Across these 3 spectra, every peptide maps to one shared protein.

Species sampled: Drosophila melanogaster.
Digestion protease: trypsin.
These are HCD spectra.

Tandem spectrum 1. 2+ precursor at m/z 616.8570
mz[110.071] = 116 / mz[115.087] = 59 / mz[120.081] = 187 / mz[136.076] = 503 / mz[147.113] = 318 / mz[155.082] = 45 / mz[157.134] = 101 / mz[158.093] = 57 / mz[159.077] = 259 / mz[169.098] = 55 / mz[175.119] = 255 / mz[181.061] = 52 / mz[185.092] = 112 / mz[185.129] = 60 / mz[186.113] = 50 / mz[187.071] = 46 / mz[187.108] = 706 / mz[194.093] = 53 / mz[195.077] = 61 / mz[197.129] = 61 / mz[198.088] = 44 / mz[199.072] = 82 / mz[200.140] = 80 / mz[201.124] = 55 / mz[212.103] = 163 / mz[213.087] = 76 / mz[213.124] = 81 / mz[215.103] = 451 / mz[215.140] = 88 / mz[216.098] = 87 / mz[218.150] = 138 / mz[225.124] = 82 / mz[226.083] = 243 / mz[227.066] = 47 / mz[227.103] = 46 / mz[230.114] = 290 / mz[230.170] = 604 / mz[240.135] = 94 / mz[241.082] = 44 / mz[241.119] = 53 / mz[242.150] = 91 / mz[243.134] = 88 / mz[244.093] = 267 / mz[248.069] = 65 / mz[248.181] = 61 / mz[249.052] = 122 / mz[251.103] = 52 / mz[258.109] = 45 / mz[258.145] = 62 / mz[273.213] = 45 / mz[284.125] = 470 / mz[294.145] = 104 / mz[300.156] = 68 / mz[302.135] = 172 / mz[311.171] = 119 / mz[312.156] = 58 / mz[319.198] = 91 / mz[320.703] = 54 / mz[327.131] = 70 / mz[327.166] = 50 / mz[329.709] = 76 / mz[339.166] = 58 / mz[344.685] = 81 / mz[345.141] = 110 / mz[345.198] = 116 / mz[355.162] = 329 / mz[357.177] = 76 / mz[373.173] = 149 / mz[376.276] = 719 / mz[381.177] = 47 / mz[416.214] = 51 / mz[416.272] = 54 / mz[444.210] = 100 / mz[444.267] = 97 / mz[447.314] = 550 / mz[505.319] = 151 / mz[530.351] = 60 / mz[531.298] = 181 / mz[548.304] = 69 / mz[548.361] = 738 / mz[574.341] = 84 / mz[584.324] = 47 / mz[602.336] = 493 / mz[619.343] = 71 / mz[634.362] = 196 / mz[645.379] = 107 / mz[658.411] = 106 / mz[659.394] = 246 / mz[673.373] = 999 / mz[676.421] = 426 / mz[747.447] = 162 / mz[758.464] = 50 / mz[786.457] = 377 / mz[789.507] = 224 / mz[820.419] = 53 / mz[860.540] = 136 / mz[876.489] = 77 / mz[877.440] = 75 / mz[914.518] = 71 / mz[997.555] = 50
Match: DVSAALQTAK[+229.1629]
Est. probability: 0.99
Peak identities: a2 at 187.108 | int SAA-H2O at 212.103 | b2 at 215.103 | int SAA at 230.114 | intact tag at 230.170 | int VSA-H2O at 240.135 | int VSA at 258.145 | b3-H2O at 284.125 | b3 at 302.135 | b4-H2O at 355.162 | b4 at 373.173 | y1 at 376.276 | a5 at 416.214 | b5 at 444.210 | y2 at 447.314 | y3-H2O at 530.351 | y3 at 548.361 | y4-H2O at 658.411 | y4-NH3 at 659.394 | y4 at 676.421 | y5 at 789.507 | y6 at 860.540

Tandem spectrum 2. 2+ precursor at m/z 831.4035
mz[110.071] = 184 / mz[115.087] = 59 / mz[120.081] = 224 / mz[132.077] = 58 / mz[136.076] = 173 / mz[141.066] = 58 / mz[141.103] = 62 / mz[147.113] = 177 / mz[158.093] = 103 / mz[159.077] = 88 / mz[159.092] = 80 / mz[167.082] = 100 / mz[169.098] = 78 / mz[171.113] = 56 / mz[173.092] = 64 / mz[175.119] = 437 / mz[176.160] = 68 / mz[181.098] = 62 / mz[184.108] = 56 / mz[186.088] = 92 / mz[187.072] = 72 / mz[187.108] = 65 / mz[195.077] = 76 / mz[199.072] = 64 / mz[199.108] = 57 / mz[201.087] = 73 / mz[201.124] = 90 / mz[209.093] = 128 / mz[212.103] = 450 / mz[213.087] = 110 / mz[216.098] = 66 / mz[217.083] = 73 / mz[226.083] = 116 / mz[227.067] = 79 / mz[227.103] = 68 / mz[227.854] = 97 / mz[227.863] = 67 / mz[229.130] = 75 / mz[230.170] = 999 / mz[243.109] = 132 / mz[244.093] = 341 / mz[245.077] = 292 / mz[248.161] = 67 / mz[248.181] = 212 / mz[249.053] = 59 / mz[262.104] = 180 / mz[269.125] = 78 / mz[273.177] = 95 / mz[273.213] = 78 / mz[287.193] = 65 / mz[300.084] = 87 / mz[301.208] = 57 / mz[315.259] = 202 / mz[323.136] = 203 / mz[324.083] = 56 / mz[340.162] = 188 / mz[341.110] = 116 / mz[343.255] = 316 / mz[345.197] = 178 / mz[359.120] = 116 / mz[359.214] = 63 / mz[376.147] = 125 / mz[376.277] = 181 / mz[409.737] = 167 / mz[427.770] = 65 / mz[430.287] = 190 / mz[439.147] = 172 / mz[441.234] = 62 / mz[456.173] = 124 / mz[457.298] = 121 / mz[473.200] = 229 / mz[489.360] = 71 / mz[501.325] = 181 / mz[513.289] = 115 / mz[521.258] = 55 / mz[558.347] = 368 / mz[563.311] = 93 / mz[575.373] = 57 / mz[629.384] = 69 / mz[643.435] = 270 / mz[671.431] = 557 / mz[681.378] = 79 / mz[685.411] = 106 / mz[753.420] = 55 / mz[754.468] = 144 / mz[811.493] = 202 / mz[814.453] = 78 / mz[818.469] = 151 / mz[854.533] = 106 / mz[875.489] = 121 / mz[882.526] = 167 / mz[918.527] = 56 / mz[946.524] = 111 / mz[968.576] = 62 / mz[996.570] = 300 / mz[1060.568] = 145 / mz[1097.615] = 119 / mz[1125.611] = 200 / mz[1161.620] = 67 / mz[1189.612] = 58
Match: [+229.1629]-LSAGLM[+15.9949]GANEPNQD
Est. probability: 0.99
Peak identities: int SAG at 216.098 | intact tag at 230.170 | int GAN at 243.109 | y2-H2O at 244.093 | y2-NH3 at 245.077 | y2 at 262.104 | a1 at 315.259 | int PNQ at 340.162 | b1 at 343.255 | y3-NH3 at 359.120 | y3 at 376.147 | b2 at 430.287 | y4-NH3 at 456.173 | y4 at 473.200 | b3 at 501.325 | b4 at 558.347 | a5 at 643.435 | b5 at 671.431 | b6-CH4SO at 754.468 | b7-CH4SO at 811.493 | b6 at 818.469 | b7 at 875.489 | b8-CH4SO at 882.526 | a8 at 918.527 | b8 at 946.524 | b9-CH4SO at 996.570 | b9 at 1060.568 | b10-CH4SO at 1125.611 | a10 at 1161.620 | b10 at 1189.612

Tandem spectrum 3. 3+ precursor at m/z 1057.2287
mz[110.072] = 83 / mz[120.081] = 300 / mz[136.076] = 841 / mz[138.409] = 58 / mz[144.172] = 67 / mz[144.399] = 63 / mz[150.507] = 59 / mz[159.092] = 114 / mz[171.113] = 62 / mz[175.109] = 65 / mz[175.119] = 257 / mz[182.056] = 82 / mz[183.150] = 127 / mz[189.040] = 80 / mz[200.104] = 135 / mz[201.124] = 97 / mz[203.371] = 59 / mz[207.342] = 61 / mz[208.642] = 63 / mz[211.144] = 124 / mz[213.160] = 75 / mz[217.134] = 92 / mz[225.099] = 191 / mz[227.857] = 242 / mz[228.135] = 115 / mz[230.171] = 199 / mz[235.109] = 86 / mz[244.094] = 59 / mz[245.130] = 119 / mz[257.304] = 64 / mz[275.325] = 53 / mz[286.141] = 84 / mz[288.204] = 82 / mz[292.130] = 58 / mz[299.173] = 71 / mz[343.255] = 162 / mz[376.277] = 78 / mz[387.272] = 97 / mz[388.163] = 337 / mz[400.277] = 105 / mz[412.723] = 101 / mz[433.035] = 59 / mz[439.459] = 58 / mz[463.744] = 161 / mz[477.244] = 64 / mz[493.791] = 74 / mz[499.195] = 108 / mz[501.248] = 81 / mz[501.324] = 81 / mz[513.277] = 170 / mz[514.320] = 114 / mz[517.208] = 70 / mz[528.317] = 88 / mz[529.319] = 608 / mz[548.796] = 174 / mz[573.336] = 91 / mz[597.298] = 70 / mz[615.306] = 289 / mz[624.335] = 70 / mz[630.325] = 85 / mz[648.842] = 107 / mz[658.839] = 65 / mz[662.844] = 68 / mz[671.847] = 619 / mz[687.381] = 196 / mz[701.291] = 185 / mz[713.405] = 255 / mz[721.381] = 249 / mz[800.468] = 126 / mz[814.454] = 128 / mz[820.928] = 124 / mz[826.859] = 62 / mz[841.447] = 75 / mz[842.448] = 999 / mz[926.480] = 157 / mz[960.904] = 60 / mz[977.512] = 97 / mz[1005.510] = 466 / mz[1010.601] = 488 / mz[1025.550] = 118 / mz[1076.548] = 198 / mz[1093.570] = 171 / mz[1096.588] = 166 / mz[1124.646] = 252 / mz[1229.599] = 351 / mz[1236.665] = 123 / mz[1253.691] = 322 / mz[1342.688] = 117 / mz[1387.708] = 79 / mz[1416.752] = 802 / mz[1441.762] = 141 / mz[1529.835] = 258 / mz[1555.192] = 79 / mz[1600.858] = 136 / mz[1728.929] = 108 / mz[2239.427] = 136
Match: [+229.1629]-LGEPSEYAH[+15.9949]LVQAIYENPLLNGEVIR
Est. probability: 0.90
Peak identities: imm H at 110.072 | imm Y at 136.076 | y1 at 175.119 | int PL-CO at 183.150 | int QA at 200.104 | int PL at 211.144 | int LV at 213.160 | int AH[+15.9949] at 225.099 | int VQ at 228.135 | intact tag at 230.171 | int YA at 235.109 | int EN at 244.094 | int GEV at 286.141 | y2 at 288.204 | int VQA at 299.173 | b1 at 343.255 | y3 at 387.272 | int YAH[+15.9949] at 388.163 | b2 at 400.277 | int YAH[+15.9949]L at 501.248 | a3 at 501.324 | int EYAH[+15.9949] at 517.208 | b3 at 529.319 | y5 at 573.336 | b9++ at 615.306 | int PLLNGE at 624.335 | b10-H2O++ at 662.844 | b10++ at 671.847 | y6 at 687.381 | int PSEYAH[+15.9949] at 701.291 | b5 at 713.405 | b11++ at 721.381 | y7 at 800.468 | a6 at 814.454 | b13++ at 820.928 | b6 at 842.448 | a7 at 977.512 | b7 at 1005.510 | y9 at 1010.601 | b8 at 1076.548 | y10 at 1124.646 | b9 at 1229.599 | y11-NH3 at 1236.665 | y11 at 1253.691 | b10 at 1342.688 | y12 at 1416.752 | b11 at 1441.762 | y13 at 1529.835 | y15 at 1728.929

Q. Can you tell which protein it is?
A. 3-hydroxyacyl-CoA dehydrogenase type-2 (scu, O18404).

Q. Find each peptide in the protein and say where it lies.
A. DVSAALQTAK (64-73), LSAGLMGANEPNQD (125-138), LGEPSEYAHLVQAIYENPLLNGEVIR (221-246).

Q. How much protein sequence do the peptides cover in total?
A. 50 of the 255 residues, or 20%.